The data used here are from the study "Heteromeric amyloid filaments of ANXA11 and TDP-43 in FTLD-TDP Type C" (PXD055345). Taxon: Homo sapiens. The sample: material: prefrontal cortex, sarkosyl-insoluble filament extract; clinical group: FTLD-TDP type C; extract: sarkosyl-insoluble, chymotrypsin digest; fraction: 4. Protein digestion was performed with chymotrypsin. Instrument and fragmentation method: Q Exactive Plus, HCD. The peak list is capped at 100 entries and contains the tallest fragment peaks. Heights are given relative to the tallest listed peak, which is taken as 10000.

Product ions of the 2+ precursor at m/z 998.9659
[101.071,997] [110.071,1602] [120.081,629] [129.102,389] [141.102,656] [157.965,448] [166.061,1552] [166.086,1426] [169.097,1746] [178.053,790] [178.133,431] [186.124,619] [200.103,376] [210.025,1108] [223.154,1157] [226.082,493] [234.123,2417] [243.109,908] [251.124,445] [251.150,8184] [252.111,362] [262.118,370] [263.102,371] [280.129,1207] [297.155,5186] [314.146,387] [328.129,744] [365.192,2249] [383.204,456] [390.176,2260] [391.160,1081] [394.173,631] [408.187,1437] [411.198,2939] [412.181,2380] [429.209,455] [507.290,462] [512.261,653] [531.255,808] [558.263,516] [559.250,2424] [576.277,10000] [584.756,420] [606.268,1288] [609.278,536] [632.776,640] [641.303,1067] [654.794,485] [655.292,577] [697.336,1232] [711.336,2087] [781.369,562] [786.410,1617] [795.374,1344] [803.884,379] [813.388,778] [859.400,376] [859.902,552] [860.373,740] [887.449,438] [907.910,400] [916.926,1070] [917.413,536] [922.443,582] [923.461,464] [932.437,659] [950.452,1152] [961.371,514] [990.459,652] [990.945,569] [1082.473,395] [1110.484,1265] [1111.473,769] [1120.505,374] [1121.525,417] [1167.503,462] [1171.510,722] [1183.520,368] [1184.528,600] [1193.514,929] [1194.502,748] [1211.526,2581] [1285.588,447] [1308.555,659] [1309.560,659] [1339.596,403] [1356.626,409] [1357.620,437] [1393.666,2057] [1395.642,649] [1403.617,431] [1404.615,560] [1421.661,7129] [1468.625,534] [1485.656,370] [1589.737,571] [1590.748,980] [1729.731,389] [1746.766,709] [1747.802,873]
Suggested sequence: LHNFEATHC(+57.02)TPLPAQNF
Match probability: 0.99
Modifications: carbamidomethylation on C9; Chemical formula: C89H129N25O26S; Calculated mass: 1995.9261 Da; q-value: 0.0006; Protein's organism: Homo sapiens; Neutral mass: 1995.917 Da; Cleavage: one end was not made by the enzyme; Residues the ladder does not order: L1-H2, P13-A14
Annotated peaks: 101.071 Imm-Q, 110.071 Imm-H, 120.081 Imm-F, 141.102 int PA-CO, 166.086 y1, 169.097 int PA, 200.103 int AQ, 223.154 a2, 243.109 int QN, 251.150 b2, 252.111 int HN, 262.118 y2-H2O, 263.102 y2-NH3, 280.129 y2, 297.155 int PAQ, 314.146 int AQN, 365.192 b3, 390.176 y3-H2O, 391.160 y3-NH3, 408.187 y3, 411.198 int PAQN, 507.290 int PLPAQ, 512.261 b4, 559.250 y5-NH3, 576.277 y5, 606.268 b10++, 641.303 b5, 654.794 b11++, 655.292 b11++ iso1, 711.336 b12++, 786.410 y7, 795.374 b14++, 813.388 b7, 859.400 b15++, 859.902 b15++ iso1, 887.449 y8, 907.910 b16-NH3++, 932.437 b8-H2O, 950.452 b8, 990.459 precursor-NH3++, 1110.484 b9, 1167.503 y10-NH3, 1193.514 b10-H2O, 1194.502 b10-NH3, 1211.526 b10, 1285.588 y11, 1308.555 b11, 1309.560 b11 iso1, 1339.596 y12-NH3, 1356.626 y12, 1357.620 y12 iso1, 1393.666 a12, 1404.615 b12-NH3, 1421.661 b12, 1468.625 y13-NH3, 1485.656 y13, 1589.737 b14, 1590.748 b14 iso1, 1729.731 y15-NH3, 1746.766 y15